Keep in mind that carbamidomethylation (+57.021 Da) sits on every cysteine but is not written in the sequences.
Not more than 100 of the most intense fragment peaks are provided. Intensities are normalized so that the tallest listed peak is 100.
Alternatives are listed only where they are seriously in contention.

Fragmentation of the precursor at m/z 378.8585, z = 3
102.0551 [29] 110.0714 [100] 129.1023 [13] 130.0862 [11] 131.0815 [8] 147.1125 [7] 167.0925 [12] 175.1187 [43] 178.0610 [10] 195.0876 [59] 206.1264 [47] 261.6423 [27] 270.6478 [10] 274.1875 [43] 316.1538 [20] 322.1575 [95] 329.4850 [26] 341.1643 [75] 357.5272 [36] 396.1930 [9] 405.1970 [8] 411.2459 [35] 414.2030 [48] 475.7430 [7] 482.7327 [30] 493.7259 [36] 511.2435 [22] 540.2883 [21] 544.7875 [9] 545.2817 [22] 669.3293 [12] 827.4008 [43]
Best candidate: LGHGTEEHVR
Assignment confidence: almost certain
PTMs: none; Theoretical neutral mass: 1133.5578 Da; Mass error: -3.6 ppm; Stretches of unproven order: G4-T5
Fragment matches:
110.0714 immonium H
322.1575 y8+++
341.1643 y9+++
195.0876 GH internal
414.2030 y7++
206.1264 y3++
175.1187 y1+
827.4008 y7+
274.1875 y2+
411.2459 y3+
482.7327 y8++
102.0551 immonium E
261.6423 y4-H2O++
511.2435 y9++
540.2883 y4+
167.0925 GH-CO internal
669.3293 y5+
270.6478 y4++
405.1970 y7-H2O++

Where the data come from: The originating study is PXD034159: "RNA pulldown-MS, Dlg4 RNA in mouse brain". Biological source: Mus musculus. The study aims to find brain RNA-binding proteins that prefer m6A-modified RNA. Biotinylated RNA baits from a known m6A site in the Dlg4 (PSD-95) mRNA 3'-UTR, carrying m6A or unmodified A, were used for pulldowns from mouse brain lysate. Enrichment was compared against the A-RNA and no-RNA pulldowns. Sample conditions: material: brain lysate; extract: RNA pulldown eluate (biotin elution). Enzyme: trypsin. The experiment used Q Exactive HF as its mass spectrometer.